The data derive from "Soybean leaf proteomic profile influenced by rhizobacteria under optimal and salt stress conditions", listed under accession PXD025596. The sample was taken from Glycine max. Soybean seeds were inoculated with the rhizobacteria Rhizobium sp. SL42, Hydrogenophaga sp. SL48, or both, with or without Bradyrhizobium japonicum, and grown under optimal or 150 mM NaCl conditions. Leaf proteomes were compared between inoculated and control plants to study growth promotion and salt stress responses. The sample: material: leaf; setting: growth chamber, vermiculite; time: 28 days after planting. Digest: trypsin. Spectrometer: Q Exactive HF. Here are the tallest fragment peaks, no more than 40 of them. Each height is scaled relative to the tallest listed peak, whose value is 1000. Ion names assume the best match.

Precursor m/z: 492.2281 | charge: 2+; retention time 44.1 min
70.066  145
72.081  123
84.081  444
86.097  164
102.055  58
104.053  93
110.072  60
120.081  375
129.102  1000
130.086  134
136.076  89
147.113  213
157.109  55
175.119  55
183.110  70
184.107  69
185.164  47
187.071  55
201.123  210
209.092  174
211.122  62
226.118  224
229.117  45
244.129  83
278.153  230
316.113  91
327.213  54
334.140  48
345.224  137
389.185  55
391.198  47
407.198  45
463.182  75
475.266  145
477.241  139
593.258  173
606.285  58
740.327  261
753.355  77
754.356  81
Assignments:
- imm. K-NH3, 84.08
- imm. E, 102.06
- imm. M, 104.05
- imm. F, 120.08
- y1-H2O, 129.10
- y1-NH3, 130.09
- y1, 147.11
- b2-H2O, 226.12
- b2, 244.13
- y2, 278.15
- internal GEE, 316.11
- internal FGE, 334.14
- y3-H2O, 389.19
- b3, 391.20
- y3, 407.20
- internal FGEE, 463.18
- y5, 593.26
- y6, 740.33
Putative IDs: {"DKFGEEMK": 0.99}
Modified residues: none
Calculated monoisotopic mass: 982.4430 Da
Bonds covered: 5 of 7
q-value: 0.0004